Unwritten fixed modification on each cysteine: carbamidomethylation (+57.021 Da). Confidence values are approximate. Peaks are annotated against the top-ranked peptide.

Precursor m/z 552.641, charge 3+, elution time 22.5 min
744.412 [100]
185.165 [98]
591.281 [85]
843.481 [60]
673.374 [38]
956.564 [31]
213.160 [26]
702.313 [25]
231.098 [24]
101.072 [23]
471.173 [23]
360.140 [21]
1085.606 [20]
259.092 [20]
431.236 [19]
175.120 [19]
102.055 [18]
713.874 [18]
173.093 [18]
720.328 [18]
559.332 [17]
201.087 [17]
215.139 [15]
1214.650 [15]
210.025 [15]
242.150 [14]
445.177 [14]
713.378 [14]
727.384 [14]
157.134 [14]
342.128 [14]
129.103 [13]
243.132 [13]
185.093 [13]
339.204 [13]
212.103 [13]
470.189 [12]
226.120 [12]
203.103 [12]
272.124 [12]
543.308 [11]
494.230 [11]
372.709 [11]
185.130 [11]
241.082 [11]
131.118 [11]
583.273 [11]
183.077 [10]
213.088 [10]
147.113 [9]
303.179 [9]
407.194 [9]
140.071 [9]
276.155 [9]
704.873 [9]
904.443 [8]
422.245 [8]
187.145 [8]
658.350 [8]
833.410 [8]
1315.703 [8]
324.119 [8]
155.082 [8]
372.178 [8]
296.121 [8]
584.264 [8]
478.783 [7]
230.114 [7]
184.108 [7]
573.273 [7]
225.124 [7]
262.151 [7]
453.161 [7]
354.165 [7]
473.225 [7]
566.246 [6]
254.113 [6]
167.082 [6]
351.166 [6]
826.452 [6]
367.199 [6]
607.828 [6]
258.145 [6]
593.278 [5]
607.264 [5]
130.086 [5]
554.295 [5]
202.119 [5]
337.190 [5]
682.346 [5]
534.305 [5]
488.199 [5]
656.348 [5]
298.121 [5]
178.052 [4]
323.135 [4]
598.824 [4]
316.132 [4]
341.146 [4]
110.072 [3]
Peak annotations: y1 at 175.120, y2 at 303.179, y3 at 431.236, y4 at 559.332, y5 at 673.374, y5++ at 337.190, y6 at 744.412, y6++ at 372.709, y7 at 843.481, y7++ at 422.245, y8 at 956.564, y8++ at 478.783, y9 at 1085.606, y9++ at 543.308, y10 at 1214.650, y10++ at 607.828, y11 at 1315.703, y11++ at 658.350, b2 at 213.160, y5-NH3 at 656.348, y6-NH3 at 727.384, y7-NH3 at 826.452, y9-H2O++ at 534.305, y10-H2O++ at 598.824, y12-H2O++ at 713.378, y12-NH3++ at 713.874, b6-H2O at 682.346, a2 at 185.165, int(QT-CO) at 202.119, int(TE-CO) at 203.103, int(QT-H2O) at 212.103, int(TE-H2O) at 213.088, int(EL-CO) at 215.139, int(EL-H2O) at 225.124, int(QT) at 230.114, int(TE) at 231.098, int(EE-H2O) at 241.082, int(LQ) at 242.150, int(EL) at 243.132, int(EE) at 259.092, int(TEE-H2O) at 342.128, int(EEL-H2O) at 354.165, int(TEE) at 360.140, int(EEL) at 372.178, int(TEEL) at 473.225, int(QTEE) at 488.199, imm. Q at 101.072, imm. E at 102.055
Possible peptides:
- VLQTEELVANKQQR - 99%
PTMs: none
Calculated mass: 1654.9002 Da
Explained intensity: 60%
Cleavages seen: 12 of 13
Measured neutral mass: 1654.901 Da

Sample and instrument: Biological source: Homo sapiens. The sample: material: ejaculated spermatozoa. The peptide ions were fragmented by HCD.